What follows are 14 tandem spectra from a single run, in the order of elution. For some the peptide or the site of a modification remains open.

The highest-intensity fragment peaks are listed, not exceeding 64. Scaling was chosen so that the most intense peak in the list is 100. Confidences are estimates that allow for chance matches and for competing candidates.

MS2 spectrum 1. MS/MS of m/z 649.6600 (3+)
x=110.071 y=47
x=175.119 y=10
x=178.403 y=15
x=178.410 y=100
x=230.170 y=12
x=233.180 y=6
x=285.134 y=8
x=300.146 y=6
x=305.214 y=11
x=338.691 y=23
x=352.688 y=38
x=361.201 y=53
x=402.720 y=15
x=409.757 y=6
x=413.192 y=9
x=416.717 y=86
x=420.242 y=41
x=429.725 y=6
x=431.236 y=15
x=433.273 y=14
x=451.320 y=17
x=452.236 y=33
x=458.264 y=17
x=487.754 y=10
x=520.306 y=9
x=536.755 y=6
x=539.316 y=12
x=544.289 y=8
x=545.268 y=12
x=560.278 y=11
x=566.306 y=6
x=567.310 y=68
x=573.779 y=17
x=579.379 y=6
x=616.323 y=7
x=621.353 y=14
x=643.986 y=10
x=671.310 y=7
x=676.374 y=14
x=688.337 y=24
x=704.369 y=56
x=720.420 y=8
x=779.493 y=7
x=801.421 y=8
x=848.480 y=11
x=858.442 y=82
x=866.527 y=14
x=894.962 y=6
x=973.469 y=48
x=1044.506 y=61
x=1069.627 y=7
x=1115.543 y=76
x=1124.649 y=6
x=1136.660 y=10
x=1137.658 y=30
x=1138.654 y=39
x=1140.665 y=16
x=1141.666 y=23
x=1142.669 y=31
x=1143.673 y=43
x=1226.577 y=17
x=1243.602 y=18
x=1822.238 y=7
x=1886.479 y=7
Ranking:
1) (tmtpro)-DFHQAADGIQEQQR - very strong, 99%
Assignments:
110.071,immonium H
175.119,y1
285.134,internal-FH
305.214,intact tag
352.688,b3++
413.192,internal-FHQ
416.717,b4++
420.242,b1
429.725,y7++
431.236,y3
452.236,b5++
487.754,b6++
536.755,b7-NH3++
539.316,a2
545.268,b7++
560.278,y4
567.310,b2
573.779,b8++
643.986,parent-NH3+++
671.310,y5-NH3
676.374,a3
688.337,y5
704.369,b3
801.421,y6
858.442,y7
973.469,y8
1044.506,y9
1115.543,y10
1226.577,y11-NH3
1243.602,y11

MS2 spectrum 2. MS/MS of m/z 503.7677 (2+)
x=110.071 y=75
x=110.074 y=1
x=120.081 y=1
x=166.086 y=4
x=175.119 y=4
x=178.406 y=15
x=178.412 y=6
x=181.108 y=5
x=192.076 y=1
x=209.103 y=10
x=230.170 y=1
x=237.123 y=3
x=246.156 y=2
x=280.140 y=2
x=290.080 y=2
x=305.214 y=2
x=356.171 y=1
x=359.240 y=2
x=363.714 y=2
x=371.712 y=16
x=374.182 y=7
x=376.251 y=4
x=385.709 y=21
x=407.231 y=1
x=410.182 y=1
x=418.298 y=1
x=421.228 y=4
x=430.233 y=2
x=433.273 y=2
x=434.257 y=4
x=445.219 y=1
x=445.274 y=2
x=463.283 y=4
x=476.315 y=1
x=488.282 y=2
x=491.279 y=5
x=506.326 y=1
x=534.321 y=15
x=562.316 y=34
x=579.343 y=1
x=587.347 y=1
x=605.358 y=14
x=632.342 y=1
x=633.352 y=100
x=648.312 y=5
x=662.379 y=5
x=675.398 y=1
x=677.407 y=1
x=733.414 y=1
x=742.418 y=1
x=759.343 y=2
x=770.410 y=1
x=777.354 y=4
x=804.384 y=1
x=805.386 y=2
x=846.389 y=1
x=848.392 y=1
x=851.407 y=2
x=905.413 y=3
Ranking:
1) (tmtpro)-EGAAHAF - very strong, 98%
Assignments:
110.071,immonium H
120.081,immonium F
166.086,y1
181.108,internal-AH-CO
209.103,internal-AH
237.123,y2
280.140,internal-AAH
305.214,intact tag
356.171,y3-H2O
374.182,y3
385.709,b5++
421.228,b6++
434.257,b1
445.219,y4
463.283,a2
491.279,b2
534.321,a3
562.316,b3
605.358,a4
633.352,b4
742.418,a5
770.410,b5

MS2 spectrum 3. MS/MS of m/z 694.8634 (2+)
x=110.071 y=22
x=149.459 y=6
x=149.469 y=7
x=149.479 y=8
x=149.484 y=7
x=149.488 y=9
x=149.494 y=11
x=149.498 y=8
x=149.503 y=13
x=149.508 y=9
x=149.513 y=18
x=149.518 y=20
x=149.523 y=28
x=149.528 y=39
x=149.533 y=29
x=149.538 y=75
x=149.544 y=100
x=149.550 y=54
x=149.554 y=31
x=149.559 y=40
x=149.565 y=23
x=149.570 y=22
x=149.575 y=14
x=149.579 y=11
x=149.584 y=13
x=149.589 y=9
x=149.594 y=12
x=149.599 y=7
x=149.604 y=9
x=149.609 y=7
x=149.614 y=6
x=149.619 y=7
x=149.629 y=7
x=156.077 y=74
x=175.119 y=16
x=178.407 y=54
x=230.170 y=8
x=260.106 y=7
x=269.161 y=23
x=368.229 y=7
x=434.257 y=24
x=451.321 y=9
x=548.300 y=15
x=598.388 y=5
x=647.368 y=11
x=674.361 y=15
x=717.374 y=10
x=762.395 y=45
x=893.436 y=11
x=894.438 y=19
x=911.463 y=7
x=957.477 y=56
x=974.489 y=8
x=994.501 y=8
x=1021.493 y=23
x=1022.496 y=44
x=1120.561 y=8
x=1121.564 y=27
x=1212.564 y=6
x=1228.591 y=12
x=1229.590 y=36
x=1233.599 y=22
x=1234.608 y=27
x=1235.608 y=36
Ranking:
1) (tmtpro)-NEVDMQVLH - very strong, 99%
Assignments:
110.071,immonium H
156.077,y1
269.161,y2
368.229,y3
548.300,b2
647.368,b3
762.395,b4
893.436,b5
1021.493,b6
1120.561,b7

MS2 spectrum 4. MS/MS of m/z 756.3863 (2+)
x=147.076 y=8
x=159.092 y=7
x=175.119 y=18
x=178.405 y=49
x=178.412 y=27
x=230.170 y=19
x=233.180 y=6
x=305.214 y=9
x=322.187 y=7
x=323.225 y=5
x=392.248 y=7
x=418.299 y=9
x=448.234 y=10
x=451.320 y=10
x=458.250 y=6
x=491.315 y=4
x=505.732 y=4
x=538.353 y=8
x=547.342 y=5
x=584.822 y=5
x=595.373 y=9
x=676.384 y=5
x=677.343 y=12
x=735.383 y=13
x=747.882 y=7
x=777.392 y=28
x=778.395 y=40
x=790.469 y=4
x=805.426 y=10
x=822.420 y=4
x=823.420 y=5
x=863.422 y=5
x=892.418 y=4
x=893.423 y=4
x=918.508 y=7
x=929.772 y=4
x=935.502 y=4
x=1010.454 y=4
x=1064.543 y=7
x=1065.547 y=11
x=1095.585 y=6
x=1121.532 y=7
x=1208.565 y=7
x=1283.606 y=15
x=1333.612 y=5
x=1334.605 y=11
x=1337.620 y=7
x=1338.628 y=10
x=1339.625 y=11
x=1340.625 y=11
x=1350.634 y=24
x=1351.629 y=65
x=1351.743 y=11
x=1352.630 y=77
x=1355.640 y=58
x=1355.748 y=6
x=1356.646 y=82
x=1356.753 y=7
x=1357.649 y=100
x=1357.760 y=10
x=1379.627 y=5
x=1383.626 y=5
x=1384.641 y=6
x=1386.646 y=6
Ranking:
1) (tmtpro)-SVEDSLEC(cam)LR - strong, 90%
Assignments:
175.119,y1
305.214,intact tag
392.248,b1
448.234,y3
491.315,b2
735.383,b4
777.392,y6
822.420,b5
892.418,y7
893.423,y7 M+1
935.502,b6
1064.543,b7

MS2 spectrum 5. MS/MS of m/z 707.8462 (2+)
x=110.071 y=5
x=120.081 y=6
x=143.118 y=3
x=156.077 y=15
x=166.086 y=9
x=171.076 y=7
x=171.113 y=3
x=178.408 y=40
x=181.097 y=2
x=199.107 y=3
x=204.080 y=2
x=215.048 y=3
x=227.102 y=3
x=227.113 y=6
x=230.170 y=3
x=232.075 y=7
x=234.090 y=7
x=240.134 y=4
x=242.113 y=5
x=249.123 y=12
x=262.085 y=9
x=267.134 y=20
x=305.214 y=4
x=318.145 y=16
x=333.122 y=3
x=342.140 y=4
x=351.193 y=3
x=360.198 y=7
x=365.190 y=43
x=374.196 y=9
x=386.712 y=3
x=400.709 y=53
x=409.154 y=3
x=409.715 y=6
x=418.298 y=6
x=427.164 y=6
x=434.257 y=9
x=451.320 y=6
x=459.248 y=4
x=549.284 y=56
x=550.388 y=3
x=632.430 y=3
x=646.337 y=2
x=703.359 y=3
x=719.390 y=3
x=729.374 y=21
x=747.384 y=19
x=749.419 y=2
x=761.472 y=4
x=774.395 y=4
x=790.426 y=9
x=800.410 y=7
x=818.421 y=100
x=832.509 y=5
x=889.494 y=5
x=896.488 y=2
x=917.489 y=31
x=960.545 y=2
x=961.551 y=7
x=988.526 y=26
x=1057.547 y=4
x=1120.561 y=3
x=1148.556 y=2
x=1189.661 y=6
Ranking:
1) (tmtpro)-EDPTAVAC(cam)TF - very strong, 99%
Assignments:
120.081,immonium F
143.118,internal-AV-CO
166.086,y1
171.113,internal-AV
181.097,internal-PT-H2O
199.107,internal-PT
204.080,internal-AC(cam)-CO
232.075,internal-AC(cam)
234.090,internal-C(cam)T-CO
249.123,y2-H2O
262.085,internal-C(cam)T
267.134,y2
305.214,intact tag
333.122,internal-AC(cam)T
409.154,y3-H2O
427.164,y3
434.257,b1
549.284,b2
646.337,b3
719.390,a4
729.374,b4-H2O
747.384,b4
790.426,a5
800.410,b5-H2O
818.421,b5
889.494,a6
917.489,b6
988.526,b7
1120.561,a8
1148.556,b8

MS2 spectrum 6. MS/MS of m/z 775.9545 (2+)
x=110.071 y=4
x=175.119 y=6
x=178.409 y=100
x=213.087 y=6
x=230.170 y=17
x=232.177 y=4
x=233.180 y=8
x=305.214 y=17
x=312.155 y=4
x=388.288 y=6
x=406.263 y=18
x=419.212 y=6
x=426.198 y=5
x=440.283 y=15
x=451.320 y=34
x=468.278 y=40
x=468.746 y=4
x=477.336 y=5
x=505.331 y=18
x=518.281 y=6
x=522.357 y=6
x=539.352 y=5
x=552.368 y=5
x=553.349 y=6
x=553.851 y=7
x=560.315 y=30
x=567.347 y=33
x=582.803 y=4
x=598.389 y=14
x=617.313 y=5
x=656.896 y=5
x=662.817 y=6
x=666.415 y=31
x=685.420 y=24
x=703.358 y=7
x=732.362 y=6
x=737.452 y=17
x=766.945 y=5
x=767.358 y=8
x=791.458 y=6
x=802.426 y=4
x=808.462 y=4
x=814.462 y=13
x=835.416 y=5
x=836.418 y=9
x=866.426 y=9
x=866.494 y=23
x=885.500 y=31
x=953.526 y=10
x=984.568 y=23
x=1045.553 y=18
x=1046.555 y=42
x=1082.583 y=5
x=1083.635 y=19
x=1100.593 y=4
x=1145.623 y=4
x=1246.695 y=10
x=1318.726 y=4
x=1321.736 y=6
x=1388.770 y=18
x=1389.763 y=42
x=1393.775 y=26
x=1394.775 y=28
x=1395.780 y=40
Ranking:
1) (tmtpro)-YVVAESFK(tmtpro) - very strong, 99%
Assignments:
305.214,intact tag
440.283,a1
451.320,y1
468.278,b1
539.352,a2
567.347,b2
598.389,y2
666.415,b3
685.420,y3
737.452,b4
766.945,parent-H2O++
814.462,y4
866.494,b5
885.500,y5
953.526,b6
984.568,y6
1082.583,b7-H2O
1083.635,y7
1100.593,b7

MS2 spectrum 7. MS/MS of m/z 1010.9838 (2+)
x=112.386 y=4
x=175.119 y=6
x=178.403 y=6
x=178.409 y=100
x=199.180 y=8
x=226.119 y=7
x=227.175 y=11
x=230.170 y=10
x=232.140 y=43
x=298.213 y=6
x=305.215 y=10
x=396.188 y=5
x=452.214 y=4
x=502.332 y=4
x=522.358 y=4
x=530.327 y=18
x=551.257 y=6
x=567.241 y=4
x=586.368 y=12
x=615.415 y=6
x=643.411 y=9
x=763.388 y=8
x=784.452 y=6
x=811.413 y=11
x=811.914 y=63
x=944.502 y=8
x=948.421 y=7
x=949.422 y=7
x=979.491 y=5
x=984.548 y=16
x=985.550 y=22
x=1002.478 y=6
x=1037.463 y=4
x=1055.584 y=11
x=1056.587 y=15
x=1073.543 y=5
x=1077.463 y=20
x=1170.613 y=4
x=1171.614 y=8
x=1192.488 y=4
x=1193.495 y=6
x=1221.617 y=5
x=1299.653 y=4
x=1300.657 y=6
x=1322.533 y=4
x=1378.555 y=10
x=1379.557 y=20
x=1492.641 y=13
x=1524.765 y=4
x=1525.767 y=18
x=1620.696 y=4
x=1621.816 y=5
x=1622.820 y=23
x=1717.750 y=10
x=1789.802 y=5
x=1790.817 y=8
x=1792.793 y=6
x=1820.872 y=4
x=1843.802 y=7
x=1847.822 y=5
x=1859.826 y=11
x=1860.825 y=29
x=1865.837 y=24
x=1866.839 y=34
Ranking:
1) (tmtpro)-PQLGEDEFSYGFDGR - very strong, 99%
Assignments:
175.119,y1
232.140,y2
305.215,intact tag
502.332,a2
530.327,b2
551.257,y5
615.415,a3
643.411,b3
944.502,b6
948.421,y8
949.422,y8 M+1
1002.478,parent-NH3++
1073.543,b7
1077.463,y9
1192.488,y10
1378.555,y12

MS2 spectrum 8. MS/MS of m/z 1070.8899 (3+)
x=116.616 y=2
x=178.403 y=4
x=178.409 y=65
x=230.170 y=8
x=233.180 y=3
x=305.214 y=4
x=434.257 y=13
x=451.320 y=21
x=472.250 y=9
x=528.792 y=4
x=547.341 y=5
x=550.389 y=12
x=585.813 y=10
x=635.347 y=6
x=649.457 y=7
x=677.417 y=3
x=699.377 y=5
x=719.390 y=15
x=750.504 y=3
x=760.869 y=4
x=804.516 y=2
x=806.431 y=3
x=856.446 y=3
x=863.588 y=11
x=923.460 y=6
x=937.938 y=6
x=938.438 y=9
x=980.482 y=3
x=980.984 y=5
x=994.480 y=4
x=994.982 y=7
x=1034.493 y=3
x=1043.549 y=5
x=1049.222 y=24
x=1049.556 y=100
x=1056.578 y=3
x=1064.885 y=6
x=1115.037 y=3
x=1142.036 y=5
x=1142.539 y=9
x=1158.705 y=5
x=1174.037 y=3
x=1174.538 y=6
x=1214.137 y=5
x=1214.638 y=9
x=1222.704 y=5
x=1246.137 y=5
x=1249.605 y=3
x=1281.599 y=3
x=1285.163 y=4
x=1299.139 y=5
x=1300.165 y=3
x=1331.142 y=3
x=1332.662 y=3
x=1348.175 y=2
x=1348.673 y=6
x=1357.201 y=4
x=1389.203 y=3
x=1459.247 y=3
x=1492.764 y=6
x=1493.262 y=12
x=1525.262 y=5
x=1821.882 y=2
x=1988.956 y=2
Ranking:
1) (tmtpro)-EIGDGEEGSGQRPEEIPM(ox)DLTVVK(tmtpro) at M+1 - strong, 90%
Assignments:
305.214,intact tag
434.257,b1
451.320,y1
547.341,b2
550.389,y2
649.457,y3
719.390,b4
750.504,y4
863.588,y5
937.938,b15++
938.438,b15++ M+1
994.480,b16++
994.982,b16++ M+1
1034.493,b7
1049.222,parent-CH4SO+++
1049.556,parent-CH4SO+++ M+1
1064.885,parent-NH3+++
1158.705,y8-CH4SO
1174.037,b19++
1174.538,b19++ M+1
1214.137,y20-CH4SO++
1214.638,y20-CH4SO++ M+1
1222.704,y8
1246.137,y20++

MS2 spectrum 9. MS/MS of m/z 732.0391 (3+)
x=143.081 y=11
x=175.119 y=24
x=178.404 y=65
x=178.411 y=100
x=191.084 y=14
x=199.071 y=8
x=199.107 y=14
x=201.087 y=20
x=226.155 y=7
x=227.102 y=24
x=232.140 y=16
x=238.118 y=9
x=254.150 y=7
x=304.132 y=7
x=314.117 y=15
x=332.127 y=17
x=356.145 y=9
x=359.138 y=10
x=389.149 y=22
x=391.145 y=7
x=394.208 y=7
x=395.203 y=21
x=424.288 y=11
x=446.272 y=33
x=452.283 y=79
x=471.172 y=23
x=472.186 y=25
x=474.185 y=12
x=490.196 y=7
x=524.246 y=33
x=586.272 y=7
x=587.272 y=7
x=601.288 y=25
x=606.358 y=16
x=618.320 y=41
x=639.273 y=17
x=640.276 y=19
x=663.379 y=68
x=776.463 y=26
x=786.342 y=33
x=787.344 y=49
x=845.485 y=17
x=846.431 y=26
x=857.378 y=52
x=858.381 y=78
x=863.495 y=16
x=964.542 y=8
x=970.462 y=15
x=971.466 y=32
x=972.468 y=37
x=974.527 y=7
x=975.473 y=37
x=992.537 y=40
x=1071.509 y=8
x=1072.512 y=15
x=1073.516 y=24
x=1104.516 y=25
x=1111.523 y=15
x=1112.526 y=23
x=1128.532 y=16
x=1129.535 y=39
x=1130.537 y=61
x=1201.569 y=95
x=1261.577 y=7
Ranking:
1) (tmtpro)-FPGGLSEPEEDIGDTAVR at M+1 - very strong, 99%
Assignments:
175.119,y1
356.145,internal-EPE
424.288,a1
446.272,y4
452.283,b1
471.172,internal-PEED
601.288,y11++
606.358,b3
618.320,y6
663.379,b4
776.463,b5
845.485,b6-H2O
846.431,y8
863.495,b6
964.542,a7
974.527,b7-H2O
975.473,y9
992.537,b7
1104.516,y10
1201.569,y11

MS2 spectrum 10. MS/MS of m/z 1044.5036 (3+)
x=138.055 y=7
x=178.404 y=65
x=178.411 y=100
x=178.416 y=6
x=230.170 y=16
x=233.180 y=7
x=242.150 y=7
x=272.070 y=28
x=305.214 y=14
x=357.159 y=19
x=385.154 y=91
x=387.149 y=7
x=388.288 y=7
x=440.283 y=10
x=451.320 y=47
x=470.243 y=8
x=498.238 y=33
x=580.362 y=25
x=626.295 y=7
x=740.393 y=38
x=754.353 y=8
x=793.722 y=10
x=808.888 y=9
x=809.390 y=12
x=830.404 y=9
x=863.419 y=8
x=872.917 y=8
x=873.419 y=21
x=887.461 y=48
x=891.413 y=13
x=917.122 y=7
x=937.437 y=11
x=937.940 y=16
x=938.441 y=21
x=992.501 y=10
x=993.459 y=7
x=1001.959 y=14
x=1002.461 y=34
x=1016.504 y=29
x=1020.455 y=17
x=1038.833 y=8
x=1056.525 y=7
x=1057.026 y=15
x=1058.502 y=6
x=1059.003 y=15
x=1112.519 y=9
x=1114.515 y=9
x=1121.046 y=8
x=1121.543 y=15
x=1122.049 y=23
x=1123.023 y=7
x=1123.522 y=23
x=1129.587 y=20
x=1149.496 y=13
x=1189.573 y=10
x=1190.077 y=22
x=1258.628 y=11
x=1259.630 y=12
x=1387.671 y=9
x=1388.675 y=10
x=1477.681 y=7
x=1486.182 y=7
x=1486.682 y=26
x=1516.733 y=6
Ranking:
1) (tmtpro)-C(cam)Q(-nh3)LLQQHEEYQEELEFC(cam)EK(tmtpro) - very weak, 25%
2) (tmtpro)-C(cam)QLLQ(-nh3)QHEEYQEELEFC(cam)EK(tmtpro) - very weak, 25%
3) (tmtpro)-C(cam)QLLQQ(-nh3)HEEYQEELEFC(cam)EK(tmtpro) - very weak, 25%
Assignments, taking the likeliest candidate:
305.214,intact tag
387.149,internal-QEE
451.320,y1
580.362,y2
740.393,y3
808.888,b10++
809.390,b10++ M+1
872.917,b11++
887.461,y4
937.437,b12++
937.940,b12++ M+1
938.441,b12++ M+2
1001.959,b13++
1016.504,y5
1038.833,parent-NH3+++
1058.502,b14++
1114.515,b15-NH3++
1123.023,b15++
1129.587,y6
1258.628,y7
1259.630,y7 M+1
1387.671,y8
1388.675,y8 M+1

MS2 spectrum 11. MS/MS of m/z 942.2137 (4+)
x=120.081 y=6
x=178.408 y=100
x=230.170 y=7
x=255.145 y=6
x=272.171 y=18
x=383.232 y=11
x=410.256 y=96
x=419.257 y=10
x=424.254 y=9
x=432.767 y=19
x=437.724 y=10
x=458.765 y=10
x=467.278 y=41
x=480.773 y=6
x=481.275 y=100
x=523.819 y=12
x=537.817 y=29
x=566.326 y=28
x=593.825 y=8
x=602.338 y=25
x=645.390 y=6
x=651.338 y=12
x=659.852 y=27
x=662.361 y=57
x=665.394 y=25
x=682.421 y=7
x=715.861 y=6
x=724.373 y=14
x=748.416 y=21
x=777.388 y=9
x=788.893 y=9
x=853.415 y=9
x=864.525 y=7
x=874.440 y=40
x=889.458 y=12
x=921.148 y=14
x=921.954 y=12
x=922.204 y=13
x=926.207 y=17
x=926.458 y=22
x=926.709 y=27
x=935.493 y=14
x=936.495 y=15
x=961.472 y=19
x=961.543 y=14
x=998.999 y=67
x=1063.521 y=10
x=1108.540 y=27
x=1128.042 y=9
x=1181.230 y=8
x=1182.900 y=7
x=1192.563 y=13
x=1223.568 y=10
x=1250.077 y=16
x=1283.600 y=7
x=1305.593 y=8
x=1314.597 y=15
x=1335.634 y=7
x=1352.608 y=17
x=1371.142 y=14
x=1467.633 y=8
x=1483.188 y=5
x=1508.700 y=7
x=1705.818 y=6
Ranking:
1) (tmtpro)-NFVM(ox)VNLEDEEEPK(tmtpro)DEDFSPDGGYIPR - strong, 90%
Assignments:
120.081,immonium F
255.145,y2-NH3
272.171,y2
419.257,b1
437.724,y8++
566.326,b2
645.390,internal-PK(tmtpro)D
662.361,y6
665.394,b3
777.388,y7
874.440,y8
889.458,internal-PK(tmtpro)DED
926.207,parent-CH4SO++++
926.458,parent-CH4SO++++ M+1
926.709,parent-CH4SO++++ M+2
961.472,y9
961.543,b6-CH4SO
998.999,y15++
1063.521,y16++
1108.540,y10
1128.042,y17++
1192.563,y18++
1223.568,y11
1250.077,y19++
1305.593,y20-H2O++
1314.597,y20++
1352.608,y12
1371.142,y21++
1467.633,y13
1705.818,b12-CH4SO

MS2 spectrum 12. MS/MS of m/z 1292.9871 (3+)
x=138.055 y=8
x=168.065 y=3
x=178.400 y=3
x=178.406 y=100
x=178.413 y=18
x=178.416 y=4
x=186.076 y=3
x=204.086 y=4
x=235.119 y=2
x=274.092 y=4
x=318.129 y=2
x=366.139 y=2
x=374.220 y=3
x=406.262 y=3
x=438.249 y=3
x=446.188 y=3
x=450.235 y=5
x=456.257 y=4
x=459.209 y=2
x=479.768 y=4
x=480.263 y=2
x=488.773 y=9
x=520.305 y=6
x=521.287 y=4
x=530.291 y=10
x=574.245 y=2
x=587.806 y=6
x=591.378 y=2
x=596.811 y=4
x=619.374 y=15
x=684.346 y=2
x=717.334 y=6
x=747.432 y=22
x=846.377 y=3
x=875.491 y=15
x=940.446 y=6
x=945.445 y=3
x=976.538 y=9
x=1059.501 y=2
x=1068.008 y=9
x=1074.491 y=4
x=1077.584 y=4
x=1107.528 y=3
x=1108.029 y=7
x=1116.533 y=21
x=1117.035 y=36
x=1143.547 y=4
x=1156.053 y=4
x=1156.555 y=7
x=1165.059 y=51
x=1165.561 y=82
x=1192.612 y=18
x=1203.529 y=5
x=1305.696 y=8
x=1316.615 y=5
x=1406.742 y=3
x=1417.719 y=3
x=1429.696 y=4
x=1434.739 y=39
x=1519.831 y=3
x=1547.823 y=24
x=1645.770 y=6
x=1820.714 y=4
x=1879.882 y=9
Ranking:
1) (tmtpro)-TNVQQTTDLEIPPPGTPHSELLEEVEC(cam)TPSPR at M+1 - very strong, 99%
Assignments:
235.119,internal-PH
318.129,internal-TTD
406.262,b1
438.249,y4-H2O
446.188,internal-QTTD
450.235,internal-PPPGT
456.257,y4
459.209,internal-TDLE
520.305,b2
591.378,a3
619.374,b3
717.334,y6
747.432,b4
846.377,y7
875.491,b5
940.446,y16++
945.445,y8
976.538,b6
1059.501,y19-NH3++
1068.008,y19++
1074.491,y9
1077.584,b7
1107.528,y20-H2O++
1108.029,y20-NH3++
1116.533,y20++
1117.035,y20++ M+1
1156.053,y21-H2O++
1156.555,y21-NH3++
1165.059,y21++
1165.561,y21++ M+1
1192.612,b8
1203.529,y10
1305.696,b9
1316.615,y11
1406.742,a10
1417.719,b10-NH3
1429.696,y12
1434.739,b10
1519.831,a11
1547.823,b11
1645.770,y14
1879.882,y16

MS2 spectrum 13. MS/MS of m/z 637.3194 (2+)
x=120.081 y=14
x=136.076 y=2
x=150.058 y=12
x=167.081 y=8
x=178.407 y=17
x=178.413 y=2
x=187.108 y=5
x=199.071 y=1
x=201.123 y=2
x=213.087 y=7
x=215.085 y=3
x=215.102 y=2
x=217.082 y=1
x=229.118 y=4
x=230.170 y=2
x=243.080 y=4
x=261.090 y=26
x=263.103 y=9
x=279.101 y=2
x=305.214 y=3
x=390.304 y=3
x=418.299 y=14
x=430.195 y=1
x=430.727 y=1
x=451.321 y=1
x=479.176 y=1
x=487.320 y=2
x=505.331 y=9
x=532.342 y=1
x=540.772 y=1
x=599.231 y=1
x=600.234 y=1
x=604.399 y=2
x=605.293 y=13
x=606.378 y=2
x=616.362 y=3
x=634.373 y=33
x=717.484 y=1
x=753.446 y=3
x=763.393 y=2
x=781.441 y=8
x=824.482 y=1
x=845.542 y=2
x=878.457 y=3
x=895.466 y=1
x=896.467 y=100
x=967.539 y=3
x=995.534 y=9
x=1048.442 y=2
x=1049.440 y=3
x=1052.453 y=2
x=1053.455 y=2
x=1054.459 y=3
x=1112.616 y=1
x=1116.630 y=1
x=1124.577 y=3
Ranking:
1) (tmtpro)-LSEFDVEM - very strong, 99%
Assignments:
120.081,immonium F
150.058,y1
187.108,internal-DV-CO
199.071,internal-SE-H2O
201.123,internal-VE-CO
215.102,internal-DV
217.082,internal-SE
229.118,internal-VE
261.090,y2-H2O
263.103,internal-FD
279.101,y2
305.214,intact tag
390.304,a1
418.299,b1
479.176,internal-SEFD
487.320,b2-H2O
505.331,b2
606.378,a3
616.362,b3-H2O
634.373,b3
753.446,a4
781.441,b4
878.457,b5-H2O
896.467,b5
967.539,a6
995.534,b6
1124.577,b7

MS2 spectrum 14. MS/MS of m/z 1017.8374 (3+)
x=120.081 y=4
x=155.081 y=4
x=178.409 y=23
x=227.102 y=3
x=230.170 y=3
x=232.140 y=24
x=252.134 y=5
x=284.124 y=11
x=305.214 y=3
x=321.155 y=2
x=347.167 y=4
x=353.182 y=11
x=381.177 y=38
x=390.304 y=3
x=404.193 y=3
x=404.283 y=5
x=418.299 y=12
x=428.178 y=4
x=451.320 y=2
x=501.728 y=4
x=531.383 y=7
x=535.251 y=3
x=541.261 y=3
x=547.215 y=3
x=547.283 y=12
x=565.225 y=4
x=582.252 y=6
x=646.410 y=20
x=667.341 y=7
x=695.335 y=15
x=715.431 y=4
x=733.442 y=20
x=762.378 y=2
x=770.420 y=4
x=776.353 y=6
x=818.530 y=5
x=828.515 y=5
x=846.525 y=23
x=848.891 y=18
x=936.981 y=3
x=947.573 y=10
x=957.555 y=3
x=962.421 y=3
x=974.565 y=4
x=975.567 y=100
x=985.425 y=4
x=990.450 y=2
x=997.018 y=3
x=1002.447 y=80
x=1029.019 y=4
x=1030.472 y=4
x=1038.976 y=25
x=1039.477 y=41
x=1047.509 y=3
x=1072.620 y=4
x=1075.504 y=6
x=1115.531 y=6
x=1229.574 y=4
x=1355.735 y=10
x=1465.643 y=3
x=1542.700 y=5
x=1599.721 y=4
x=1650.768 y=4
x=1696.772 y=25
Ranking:
1) (tmtpro)-LLDSLEPPGEPGPS(fo)TNIPENDTVDGR - weak, 55%
2) (tmtpro)-LLDSLEPPGEPGPST(fo)NIPENDTVDGR - very weak, 30%
Assignments, taking the likeliest candidate:
155.081,internal-PG
227.102,internal-EP
232.140,y2
252.134,internal-PPG
284.124,internal-PGE
305.214,intact tag
347.167,y3
381.177,internal-EPPG
390.304,a1
418.299,b1
428.178,internal-PS(fo)TN
501.728,y9++
531.383,b2
535.251,internal-PPGEPG
541.261,internal-PS(fo)TNI
547.283,y5
582.252,internal-PGPS(fo)TN
646.410,b3
715.431,b4-H2O
733.442,b4
776.353,y7
818.530,a5
828.515,b5-H2O
846.525,b5
848.891,y16++
947.573,a6
957.555,b6-H2O
975.567,b6
985.425,y9-NH3
990.450,y19++
1002.447,y9
1030.472,y20-NH3++
1038.976,y20++
1039.477,y20++ M+1
1072.620,b7
1115.531,y10
1229.574,y11
1355.735,b10
1542.700,y14
1599.721,y15
1696.772,y16

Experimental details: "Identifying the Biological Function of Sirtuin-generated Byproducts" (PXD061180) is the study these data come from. Taxon: Homo sapiens. The sample: strain: HCT116; material: cell lysate; extract: soluble fraction after 48-58 °C heat gradient; multiplexed treatments: water control, O-acetyl-ADP-ribose, ADP-ribose, nicotinamide, NAD, AMP (1 mM each). Digestion was done with trypsin. Peptides were fragmented with HCD and the spectra were recorded on Orbitrap Fusion Lumos.